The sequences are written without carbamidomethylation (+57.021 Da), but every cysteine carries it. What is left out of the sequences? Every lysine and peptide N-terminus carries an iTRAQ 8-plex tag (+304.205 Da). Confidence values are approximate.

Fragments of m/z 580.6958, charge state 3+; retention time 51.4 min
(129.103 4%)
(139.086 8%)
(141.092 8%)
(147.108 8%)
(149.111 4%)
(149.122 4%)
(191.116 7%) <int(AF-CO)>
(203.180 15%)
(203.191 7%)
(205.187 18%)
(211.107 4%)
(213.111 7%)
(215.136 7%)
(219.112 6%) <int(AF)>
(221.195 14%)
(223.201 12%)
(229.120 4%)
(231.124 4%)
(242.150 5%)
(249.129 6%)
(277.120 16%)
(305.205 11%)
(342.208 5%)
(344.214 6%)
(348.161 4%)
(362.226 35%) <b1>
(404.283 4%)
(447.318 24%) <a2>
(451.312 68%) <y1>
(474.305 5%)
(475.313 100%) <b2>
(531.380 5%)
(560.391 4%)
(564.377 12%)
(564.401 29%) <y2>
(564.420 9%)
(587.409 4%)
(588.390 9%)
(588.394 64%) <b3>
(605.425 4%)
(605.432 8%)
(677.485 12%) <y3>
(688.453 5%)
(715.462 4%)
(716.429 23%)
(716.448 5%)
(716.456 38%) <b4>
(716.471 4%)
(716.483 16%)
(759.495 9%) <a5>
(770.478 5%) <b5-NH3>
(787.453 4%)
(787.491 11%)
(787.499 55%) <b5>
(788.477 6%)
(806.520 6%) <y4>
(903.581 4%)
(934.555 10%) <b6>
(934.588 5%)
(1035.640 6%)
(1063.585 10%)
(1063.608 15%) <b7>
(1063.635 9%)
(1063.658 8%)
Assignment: GLLQAFEILK (confidence 99%)
Matched intensity: 57%
Backbone bonds with an ion: 9 of 9
Source protein: Titin (TTN, A0ABI8A553)
Taxon: Felis catus
Stretches of unproven order: none

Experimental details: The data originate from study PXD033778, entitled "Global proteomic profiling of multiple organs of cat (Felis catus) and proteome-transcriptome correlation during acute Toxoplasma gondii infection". Organism(s): Felis catus. Conditions of this sample: time: 7 days post-infection. The peptides come from proteins digested with trypsin. Run on TripleTOF 5600.